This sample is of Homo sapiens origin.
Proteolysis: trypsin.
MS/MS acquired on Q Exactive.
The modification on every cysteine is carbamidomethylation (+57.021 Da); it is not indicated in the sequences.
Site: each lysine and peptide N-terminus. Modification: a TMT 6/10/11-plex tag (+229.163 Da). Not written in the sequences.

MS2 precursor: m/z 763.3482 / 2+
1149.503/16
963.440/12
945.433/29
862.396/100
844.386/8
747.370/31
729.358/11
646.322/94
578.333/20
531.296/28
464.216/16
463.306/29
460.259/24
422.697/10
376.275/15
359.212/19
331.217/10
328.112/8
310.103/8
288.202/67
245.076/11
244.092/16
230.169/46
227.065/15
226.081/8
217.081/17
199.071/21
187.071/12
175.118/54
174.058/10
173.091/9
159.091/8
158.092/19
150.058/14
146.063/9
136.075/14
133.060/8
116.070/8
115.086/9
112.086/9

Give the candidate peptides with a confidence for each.
  ETADTDTADQVM (very strong)

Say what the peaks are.
- y1, 150.058
- b1, 359.212
- b2, 460.259
- b3, 531.296
- b4, 646.322
- b5, 747.370
- b6, 862.396
- b7, 963.440
- b9, 1149.503
- b5-H2O, 729.358
- b6-H2O, 844.386
- b7-H2O, 945.433
- a1, 331.217
- int(TA), 173.091
- int(AD), 187.071
- int(DT-H2O), 199.071
- int(DT), 217.081
- int(DQ), 244.092
- cleaved tag, 230.169

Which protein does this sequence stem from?
Alpha-actinin-1 (ACTN1, P12814), residues 819 to 830.

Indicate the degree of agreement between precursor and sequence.
The mass error is +0.1 ppm, as the calculated m/z is 763.3481.